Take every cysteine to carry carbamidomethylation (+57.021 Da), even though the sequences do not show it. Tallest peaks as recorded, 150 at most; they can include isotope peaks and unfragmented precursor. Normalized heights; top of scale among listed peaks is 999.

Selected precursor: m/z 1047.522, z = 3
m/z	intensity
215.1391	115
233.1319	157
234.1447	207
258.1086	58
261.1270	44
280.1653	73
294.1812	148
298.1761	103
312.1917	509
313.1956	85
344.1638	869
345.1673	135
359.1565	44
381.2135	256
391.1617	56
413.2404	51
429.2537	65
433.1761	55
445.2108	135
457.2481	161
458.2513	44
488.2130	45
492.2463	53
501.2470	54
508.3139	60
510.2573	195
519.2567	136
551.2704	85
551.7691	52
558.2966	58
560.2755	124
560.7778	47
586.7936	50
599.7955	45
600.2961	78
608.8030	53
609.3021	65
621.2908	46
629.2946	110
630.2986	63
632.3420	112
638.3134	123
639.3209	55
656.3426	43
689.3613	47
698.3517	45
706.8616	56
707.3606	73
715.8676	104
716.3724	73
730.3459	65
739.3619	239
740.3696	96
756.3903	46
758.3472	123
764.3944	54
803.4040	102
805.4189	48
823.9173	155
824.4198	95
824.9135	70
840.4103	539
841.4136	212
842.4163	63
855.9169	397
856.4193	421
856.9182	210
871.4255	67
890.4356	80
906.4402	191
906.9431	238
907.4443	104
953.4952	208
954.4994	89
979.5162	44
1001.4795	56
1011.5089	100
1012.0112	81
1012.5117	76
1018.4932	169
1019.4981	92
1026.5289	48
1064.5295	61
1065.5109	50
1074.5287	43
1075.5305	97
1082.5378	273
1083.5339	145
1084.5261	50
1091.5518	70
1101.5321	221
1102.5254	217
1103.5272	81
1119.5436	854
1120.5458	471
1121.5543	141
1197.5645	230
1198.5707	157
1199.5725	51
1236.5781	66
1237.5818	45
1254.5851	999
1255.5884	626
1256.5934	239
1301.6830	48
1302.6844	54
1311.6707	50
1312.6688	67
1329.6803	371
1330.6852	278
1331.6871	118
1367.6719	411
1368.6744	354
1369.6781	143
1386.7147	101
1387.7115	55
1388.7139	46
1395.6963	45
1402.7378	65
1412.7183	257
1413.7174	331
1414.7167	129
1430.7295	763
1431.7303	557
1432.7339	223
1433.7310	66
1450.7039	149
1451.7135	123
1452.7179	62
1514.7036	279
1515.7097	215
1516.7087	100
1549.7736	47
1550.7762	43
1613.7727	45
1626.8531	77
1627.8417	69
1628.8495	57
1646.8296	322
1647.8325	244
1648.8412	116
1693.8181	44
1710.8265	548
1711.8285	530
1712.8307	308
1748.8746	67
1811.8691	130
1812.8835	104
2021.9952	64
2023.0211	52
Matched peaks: 234.1447: y2, 381.2135: y3, 510.2573: y4, 638.3134: y5, 739.3619: y6, 840.4103: y7, 953.4952: y8, 1082.5378: y9, 1197.5645: y10, 1254.5851: y11, 1367.6719: y12, 1514.7036: y13, 1613.7727: y14, 1710.8265: y15, 855.9169: y15^2+, 1811.8691: y16, 906.4402: y16^2+, 2021.9952: y18, 1011.5089: y18^2+, 519.2567: b5, 632.3420: b6, 689.3613: b7, 803.4040: b8, 890.4356: b9, 1018.4932: b10, 1119.5436: b11, 560.2755: b11^2+, 608.8030: b12^2+, 1329.6803: b13, 1430.7295: b14, 715.8676: b14^2+, 764.3944: b15^2+, 1626.8531: b16, 492.2463: y4-18, 621.2908: y5-17, 1064.5295: y9-18, 1065.5109: y9-17, 1236.5781: y11-18, 1450.7039: y13-64, 1549.7736: y14-64, 1646.8296: y15-64, 823.9173: y15-64^2+, 979.5162: y18-64^2+, 501.2470: b5-18, 1101.5321: b11-18, 551.2704: b11-18^2+, 599.7955: b12-18^2+, 656.3426: b13-18^2+, 1412.7183: b14-18, 706.8616: b14-18^2+, 707.3606: b14-17^2+, 805.4189: b16-17^2+, 1091.5518: a11, 1301.6830: a13, 1402.7378: a14, 215.1391: internal IT, 233.1319: internal M[Oxidation]I-28, 258.1086: internal QE, 261.1270: internal M[Oxidation]I, 280.1653: internal TPV-18, 294.1812: internal TPI-18, 298.1761: internal TPV, 312.1917: internal TPI, 344.1638: internal PVM[Oxidation], 359.1565: internal TQE, 391.1617: internal AGFD, 413.2404: internal TPIT, 433.1761: internal M[Oxidation]IGD, 445.2108: internal TPVM[Oxidation], 457.2481: internal PVM[Oxidation]I, 508.3139: internal PITPV, 629.2946: internal PVM[Oxidation]IGD, 313.1956: internal TPI isotope, 345.1673: internal PVM[Oxidation] isotope, 458.2513: internal PVM[Oxidation]I isotope, 551.7691: b11-18^2+ isotope, 560.7778: b11^2+ isotope, 609.3021: b12^2+ isotope, 630.2986: internal PVM[Oxidation]IGD isotope, 639.3209: y5 isotope, 716.3724: b14^2+ isotope, 740.3696: y6 isotope, 824.4198: y15-64^2+ isotope, 841.4136: y7 isotope, 842.4163: y7 2nd isotope, 856.4193: y15^2+ isotope, 856.9182: y15^2+ 2nd isotope, 906.9431: y16^2+ isotope, 907.4443: y16^2+ 2nd isotope, 954.4994: y8 isotope, 1012.0112: y18^2+ isotope, 1012.5117: y18^2+ 2nd isotope, 1019.4981: b10 isotope, 1083.5339: y9 isotope, 1120.5458: b11 isotope, 1121.5543: b11 2nd isotope, 1198.5707: y10 isotope, 1199.5725: y10 2nd isotope, 1237.5818: y11-18 isotope, 1255.5884: y11 isotope, 1256.5934: y11 2nd isotope, 1302.6844: a13 isotope, 1330.6852: b13 isotope, 1331.6871: b13 2nd isotope, 1368.6744: y12 isotope, 1369.6781: y12 2nd isotope, 1413.7174: b14-18 isotope, 1414.7167: b14-18 2nd isotope, 1431.7303: b14 isotope, 1432.7339: b14 2nd isotope, 1433.7310: b14 3rd isotope, 1451.7135: y13-64 isotope, 1452.7179: y13-64 2nd isotope, 1515.7097: y13 isotope, 1516.7087: y13 2nd isotope, 1550.7762: y14-64 isotope, 1647.8325: y15-64 isotope, 1648.8412: y15-64 2nd isotope, 1711.8285: y15 isotope, 1712.8307: y15 2nd isotope, 1812.8835: y16 isotope
Peptide call: KAGFDLGNSQTPITPVM[Oxidation]IGDEITTQEFSK
Est. probability: 99%
PTMs: oxidation on M17 | Formula: C137H218N34O48S | Theoretical neutral mass: 3139.5383 Da | Explained intensity: 92% | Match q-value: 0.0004 | Species: Coprothermobacter proteolyticus

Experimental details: The sample: organism: SEM1b microbial consortium (Ruminiclostridium thermocellum, Coprothermobacter proteolyticus, Methanothermobacter thermautotrophicus and others); material: cells from culture; medium: spruce cellulose medium; time: 38 h. Protein cleavage by trypsin. The measurements used Q Exactive as the mass spectrometer and HCD for fragmentation.